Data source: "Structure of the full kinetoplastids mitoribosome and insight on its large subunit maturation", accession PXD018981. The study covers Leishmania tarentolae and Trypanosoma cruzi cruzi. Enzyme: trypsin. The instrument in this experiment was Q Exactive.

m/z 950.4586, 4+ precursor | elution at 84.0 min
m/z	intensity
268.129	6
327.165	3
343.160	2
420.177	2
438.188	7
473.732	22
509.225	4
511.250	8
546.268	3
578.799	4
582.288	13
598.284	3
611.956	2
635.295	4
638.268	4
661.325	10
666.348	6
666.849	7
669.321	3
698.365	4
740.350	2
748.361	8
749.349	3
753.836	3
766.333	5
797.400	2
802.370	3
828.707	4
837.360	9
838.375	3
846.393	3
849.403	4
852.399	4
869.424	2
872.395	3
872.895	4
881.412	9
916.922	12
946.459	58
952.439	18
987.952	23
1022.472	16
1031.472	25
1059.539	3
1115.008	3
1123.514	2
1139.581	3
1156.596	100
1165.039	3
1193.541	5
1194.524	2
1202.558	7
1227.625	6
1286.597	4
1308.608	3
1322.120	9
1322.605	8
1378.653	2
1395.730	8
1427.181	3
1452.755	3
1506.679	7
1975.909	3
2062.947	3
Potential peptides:
1. NWHAEGAAPSRAEEPSAAAASPSTGPAAPIPTSPSTSGGR 99%
Matched intensity: 84% | Backbone bonds with an ion: 22 of 39 | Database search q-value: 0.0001 | Neutral mass: 3797.805 Da | Residues the ladder does not order: N1-H3, G6-A7, P9-E14, S16-A17, P22-S23, P26-A27, P34-R40
Marked peaks:
661.325  y7
748.361  y8
849.403  y9
946.459  y10
473.732  y10^2+
1059.539  y11
1156.596  y12
578.799  y12^2+
1227.625  y13
1395.730  y15
698.365  y15^2+
1452.755  y16
438.188  b3
509.225  b4
638.268  b5
766.333  b7
837.360  b8
1506.679  b14
753.836  b14^2+
802.370  b15^2+
881.412  b17^2+
916.922  b18^2+
952.439  b19^2+
635.295  b19^3+
987.952  b20^2+
1031.472  b21^2+
1123.514  b23^2+
749.349  b23^3+
1202.558  b25^2+
1286.597  b27^2+
1322.120  b28^2+
1427.181  b30^2+
546.268  y6-H2O
1139.581  y12-NH3
420.177  b3-H2O
872.395  b17-H2O^2+
872.895  b17-NH3^2+
1022.472  b21-H2O^2+
1115.008  b23-NH3^2+
1165.039  b24-H2O^2+
1193.541  b25-H2O^2+
327.165  internal AAPS
343.160  internal ASPS
511.250  internal PSTGPA